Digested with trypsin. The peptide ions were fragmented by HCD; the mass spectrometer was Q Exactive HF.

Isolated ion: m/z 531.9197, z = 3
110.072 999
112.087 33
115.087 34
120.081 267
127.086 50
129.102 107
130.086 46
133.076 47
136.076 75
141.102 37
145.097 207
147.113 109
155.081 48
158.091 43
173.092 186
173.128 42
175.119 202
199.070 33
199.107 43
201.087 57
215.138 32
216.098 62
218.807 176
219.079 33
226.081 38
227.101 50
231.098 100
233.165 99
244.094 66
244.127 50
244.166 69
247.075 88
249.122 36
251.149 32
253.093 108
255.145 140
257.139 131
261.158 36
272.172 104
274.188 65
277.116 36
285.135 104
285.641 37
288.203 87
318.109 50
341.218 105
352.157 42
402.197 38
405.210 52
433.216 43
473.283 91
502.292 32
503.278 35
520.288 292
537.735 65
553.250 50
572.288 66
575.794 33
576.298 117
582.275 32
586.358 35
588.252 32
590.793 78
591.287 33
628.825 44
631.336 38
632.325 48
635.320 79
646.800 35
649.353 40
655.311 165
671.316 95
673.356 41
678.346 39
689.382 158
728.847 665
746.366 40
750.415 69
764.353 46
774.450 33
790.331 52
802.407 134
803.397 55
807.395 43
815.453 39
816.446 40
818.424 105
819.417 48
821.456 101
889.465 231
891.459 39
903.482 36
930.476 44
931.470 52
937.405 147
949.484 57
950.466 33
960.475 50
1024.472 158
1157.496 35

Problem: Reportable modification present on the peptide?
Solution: No, none to report.

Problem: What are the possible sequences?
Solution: HFERPYEDTFPR
Conf.: very strong

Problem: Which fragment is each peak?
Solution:
* 110.07 = imm H
* 112.09 = imm R-17
* 120.08 = imm F
* 136.08 = imm Y
* 158.09 = y1-17
* 175.12 = y1
* 249.12 = int. TF
* 255.15 = y2-17
* 257.14 = a2
* 272.17 = y2
* 277.12 = int. FE
* 285.14 = b2
* 285.64 = b4(2+)
* 520.29 = y4
* 537.74 = b8(2+)
* 553.25 = b4-17
* 582.28 = y9-17(2+)
* 588.25 = b9(2+)
* 590.79 = y9(2+)
* 635.32 = y5
* 646.80 = y10-17(2+)
* 655.31 = y10(2+)
* 728.85 = y11(2+)
* 764.35 = y6
* 1024.47 = y8
* 1157.50 = b9-18

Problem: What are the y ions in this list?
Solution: y1, y2, y4, y5, y6, y8, y9, y10 and y11.

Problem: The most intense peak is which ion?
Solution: m/z 110.072, ion imm H, the immonium ion of histidine.

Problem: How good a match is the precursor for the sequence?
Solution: Theoretical m/z 531.9197; mass error +0.1 ppm.

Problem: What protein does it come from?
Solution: Uncharacterized protein, isoform L (Dmel\CG1674, H9XVM9), residues 737 to 748; number of other genes with the same peptide: 2.